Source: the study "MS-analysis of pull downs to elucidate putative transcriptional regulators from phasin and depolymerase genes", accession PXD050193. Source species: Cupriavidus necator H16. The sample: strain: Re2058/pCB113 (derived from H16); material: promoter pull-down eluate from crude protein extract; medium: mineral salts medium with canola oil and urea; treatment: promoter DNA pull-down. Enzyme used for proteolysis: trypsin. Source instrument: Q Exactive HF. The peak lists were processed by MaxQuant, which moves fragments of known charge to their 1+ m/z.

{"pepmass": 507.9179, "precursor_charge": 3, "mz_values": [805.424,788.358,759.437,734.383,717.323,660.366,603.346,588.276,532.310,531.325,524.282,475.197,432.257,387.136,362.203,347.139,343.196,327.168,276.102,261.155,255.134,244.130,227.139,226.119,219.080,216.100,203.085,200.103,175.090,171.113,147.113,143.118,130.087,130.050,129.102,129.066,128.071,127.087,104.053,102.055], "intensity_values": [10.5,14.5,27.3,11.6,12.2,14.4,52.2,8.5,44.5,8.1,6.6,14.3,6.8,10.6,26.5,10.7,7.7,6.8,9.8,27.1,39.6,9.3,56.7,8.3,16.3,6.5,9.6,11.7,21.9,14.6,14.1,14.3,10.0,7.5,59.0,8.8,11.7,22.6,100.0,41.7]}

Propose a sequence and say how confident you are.
AQM[Oxidation]AGLEAMAGLTNK
Assignment confidence: 99%

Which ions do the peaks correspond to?
102.055  Imm-E
104.053  Imm-M
129.066  internal AG
129.102  y1-18
130.087  y1-17
143.118  internal GL-28
147.113  y1
171.113  internal GL
175.090  internal AM-28
200.103  b2
203.085  internal AM
216.100  internal TN
219.080  internal M[Oxidation]A
244.130  y2-17
261.155  y2
276.102  internal QM[Oxidation]
343.196  internal AGLT
347.139  b3
362.203  y3
475.197  b5
524.282  y10^2
532.310  y5
588.276  b6
603.346  y6
717.323  b7
734.383  y7
788.358  b8
805.424  y8

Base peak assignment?
The ion observed at m/z 104.053 is Imm-M. It represents the immonium ion of methionine.

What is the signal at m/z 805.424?
What appears at m/z 805.424 is y8, namely the last 8 residues (AMAGLTNK), charge 1+.

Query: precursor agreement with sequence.
The error is -0.5 ppm, given a calculated m/z of 507.9182.

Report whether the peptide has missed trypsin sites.
Missed cleavages: none.